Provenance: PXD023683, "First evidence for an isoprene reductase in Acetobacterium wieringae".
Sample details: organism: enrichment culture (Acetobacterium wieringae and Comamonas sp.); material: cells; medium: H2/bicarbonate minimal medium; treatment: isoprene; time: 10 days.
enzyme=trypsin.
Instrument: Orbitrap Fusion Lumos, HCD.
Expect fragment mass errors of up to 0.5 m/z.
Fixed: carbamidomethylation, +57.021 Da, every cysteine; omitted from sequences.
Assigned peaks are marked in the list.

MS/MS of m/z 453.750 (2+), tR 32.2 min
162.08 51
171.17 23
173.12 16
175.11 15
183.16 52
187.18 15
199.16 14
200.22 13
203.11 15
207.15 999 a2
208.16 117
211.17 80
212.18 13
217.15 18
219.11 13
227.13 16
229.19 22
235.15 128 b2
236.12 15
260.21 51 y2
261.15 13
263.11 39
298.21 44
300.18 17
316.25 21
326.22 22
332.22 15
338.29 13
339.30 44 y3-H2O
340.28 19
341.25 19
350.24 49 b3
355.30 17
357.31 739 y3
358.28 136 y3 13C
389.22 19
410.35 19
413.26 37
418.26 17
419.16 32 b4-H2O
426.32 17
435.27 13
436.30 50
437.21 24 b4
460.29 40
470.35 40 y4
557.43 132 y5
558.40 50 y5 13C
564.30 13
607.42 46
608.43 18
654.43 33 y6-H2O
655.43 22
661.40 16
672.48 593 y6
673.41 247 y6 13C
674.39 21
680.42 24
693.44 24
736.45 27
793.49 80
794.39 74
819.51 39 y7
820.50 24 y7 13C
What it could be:
  SFDSIPLK | 99%
Formula: C42H67N9O13; Explained intensity: 72%; Backbone bonds with an ion: 6 of 7; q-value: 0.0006; Neutral mass: 905.485 Da